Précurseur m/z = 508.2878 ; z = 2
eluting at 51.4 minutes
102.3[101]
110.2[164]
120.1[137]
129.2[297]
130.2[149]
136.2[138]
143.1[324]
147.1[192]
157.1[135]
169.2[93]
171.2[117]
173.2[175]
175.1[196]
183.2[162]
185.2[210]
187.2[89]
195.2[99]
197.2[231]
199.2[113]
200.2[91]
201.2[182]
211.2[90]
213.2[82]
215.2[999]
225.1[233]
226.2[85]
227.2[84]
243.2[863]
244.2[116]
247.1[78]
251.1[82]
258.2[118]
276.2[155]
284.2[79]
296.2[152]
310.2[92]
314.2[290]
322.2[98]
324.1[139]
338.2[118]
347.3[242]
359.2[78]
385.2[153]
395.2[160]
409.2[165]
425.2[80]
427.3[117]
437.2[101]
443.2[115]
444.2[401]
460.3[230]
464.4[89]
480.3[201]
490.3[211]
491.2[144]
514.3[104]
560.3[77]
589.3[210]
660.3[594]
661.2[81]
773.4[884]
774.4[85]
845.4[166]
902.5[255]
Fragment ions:
215.2 → a2
773.4 → y7
243.2 → b2
660.3 → y6
902.5 → y8
347.3 → y3
225.1 → b2-H2O
460.3 → y4
589.3 → y5
147.1 → y1
409.2 → b4-H2O
276.2 → y2
258.2 → y2-H2O
338.2 → b3-H2O
427.3 → b4
774.4 → y7 iso1
661.2 → y6 iso1
Proposed sequence: LEIAELAEK
Assignment confidence: almost certain, 99%
Other contenders: none found
Elemental formula: C45H78N10O16; Calculated mass: 1014.5597 Da; Mass error: +1.3 ppm; Intensity explained: 45%; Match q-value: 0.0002; Observed mass: 1014.561 Da; Order not fixed by the main ion series: none

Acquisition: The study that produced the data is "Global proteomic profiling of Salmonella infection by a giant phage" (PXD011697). Organism of origin: Salmonella phage SPN3US. Conditions of this sample: material: cells; medium: M9CA medium with glucose. Proteins were proteolysed with trypsin. What were the spectra measured on? Orbitrap Fusion Lumos. Low-resolution MS/MS; allow 0.5 m/z on fragment masses.